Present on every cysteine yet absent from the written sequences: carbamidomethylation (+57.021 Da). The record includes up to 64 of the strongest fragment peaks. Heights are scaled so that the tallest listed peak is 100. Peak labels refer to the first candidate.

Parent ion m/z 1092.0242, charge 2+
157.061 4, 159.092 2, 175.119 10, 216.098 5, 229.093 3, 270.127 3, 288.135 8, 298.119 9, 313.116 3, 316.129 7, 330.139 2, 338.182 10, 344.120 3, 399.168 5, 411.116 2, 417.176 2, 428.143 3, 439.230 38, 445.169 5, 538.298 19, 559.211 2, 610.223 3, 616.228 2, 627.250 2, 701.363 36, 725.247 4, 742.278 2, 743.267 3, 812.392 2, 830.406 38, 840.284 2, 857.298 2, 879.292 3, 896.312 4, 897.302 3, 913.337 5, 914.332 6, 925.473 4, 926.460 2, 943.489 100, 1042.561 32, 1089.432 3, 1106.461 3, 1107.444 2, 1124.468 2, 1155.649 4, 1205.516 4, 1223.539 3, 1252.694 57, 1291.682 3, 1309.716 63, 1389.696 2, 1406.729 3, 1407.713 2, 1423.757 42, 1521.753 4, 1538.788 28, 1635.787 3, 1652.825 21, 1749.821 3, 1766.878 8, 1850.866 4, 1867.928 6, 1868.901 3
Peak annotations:
mz,ion
175.12,y1
338.18,y2
439.23,y3
538.30,y4
701.36,y5
830.41,y6
943.49,y7
1042.56,y8
1155.65,y9
1252.69,y10
1309.72,y11
1423.76,y12
1538.79,y13
1652.83,y14
1766.88,y15
1867.93,y16
316.13,b2
417.18,b3
812.39,y6-H2O
925.47,y7-H2O
926.46,y7-NH3
1406.73,y12-NH3
1521.75,y13-NH3
298.12,b2-H2O
399.17,b3-H2O
627.25,b5-H2O
742.28,b6-H2O
743.27,b6-NH3
857.30,b7-NH3
913.34,b8-H2O
914.33,b8-NH3
1124.47,b10-NH3
1223.54,b11-NH3
288.14,a2
216.10,internal TN
229.09,internal NN
330.14,internal TNN
344.12,internal NND
445.17,internal TNND
159.09,immonium W
Leading candidate: EWTNNDNGPLVLEYVTYR (99%)
Chemical formula: C98H143N25O32
Error: +0.3 ppm
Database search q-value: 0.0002
From protein: Pyruvate dehydrogenase E1 component subunit alpha, mitochondrial (SMACR_05316, A0A8S8ZWJ1)
Residues: 297-314
Taxon: Sordaria macrospora
Precursor neutral mass: 2182.034 Da
Order not fixed by the main ion series: E1-W2

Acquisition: Taxonomy: Sordaria macrospora. The sample: material: mycelium; medium: biomalt maize medium (BMM), liquid; time: 3 days growth; extract: anti-TagRFP-T pulldown, in-gel tryptic digest. The protease used was trypsin. Acquisition instrument: Q Exactive HF. Multiply charged fragments may be listed at their singly charged m/z, since the data were charge-deconvoluted.